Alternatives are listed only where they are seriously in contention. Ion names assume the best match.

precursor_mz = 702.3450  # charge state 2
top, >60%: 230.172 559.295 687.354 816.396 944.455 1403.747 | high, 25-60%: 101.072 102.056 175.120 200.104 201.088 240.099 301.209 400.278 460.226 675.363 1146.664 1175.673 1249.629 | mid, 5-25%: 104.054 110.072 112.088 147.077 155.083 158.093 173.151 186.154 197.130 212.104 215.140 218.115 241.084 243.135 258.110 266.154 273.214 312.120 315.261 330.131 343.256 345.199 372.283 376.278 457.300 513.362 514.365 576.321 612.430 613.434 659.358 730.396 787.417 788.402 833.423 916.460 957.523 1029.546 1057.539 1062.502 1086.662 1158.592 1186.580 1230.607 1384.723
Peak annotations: 218.115 [y(2) +QA], 345.199 [b(1) +[TMT6plex]-D], 460.226 [b(2) +D], 559.295 [b(3) +V], 687.354 [b(4) +Q], 816.396 [b(5) +E], 944.455 [b(6) +Q], 1057.539 [b(7) +L], 1186.580 [b(8) +E], 200.104 [y(2)-18], 201.088 [y(2)-17], 330.131 [y(3)-17], 659.358 [a(4)], 788.402 [a(5)], 916.460 [a(6)], 1029.546 [a(7)], 1158.592 [a(8)], 101.072 [imm(Q)], 102.056 [imm(E)], 230.172 [tag ion]
Proposed sequence: [TMT6plex]-DDVQEQLEQA, probability 0.99
Mods: a TMT 6/10/11-plex tag on the N-terminus
Calculated mass: 1402.6779 Da
Precursor mass error: -1.7 ppm
Explained intensity: 47%
Protein: peptidylprolyl isomerase (H16_A1514, Q0KBH5)
Position in protein: 81-90
Species: Cupriavidus necator
Specificity: one end was not made by the enzyme
Residues whose order the peaks leave open: Q9-A10

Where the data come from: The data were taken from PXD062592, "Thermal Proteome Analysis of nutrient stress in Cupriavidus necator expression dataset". Species sampled: Cupriavidus necator H16. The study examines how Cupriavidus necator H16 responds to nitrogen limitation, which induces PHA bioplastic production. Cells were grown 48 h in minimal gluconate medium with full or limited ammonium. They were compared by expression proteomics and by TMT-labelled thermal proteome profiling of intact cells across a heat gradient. The sample: strain: H16; material: cells. Enzymatic digestion was performed using trypsin. Recorded on Q Exactive. Where isotope peaks gave a fragment's charge, it was converted to its singly charged m/z.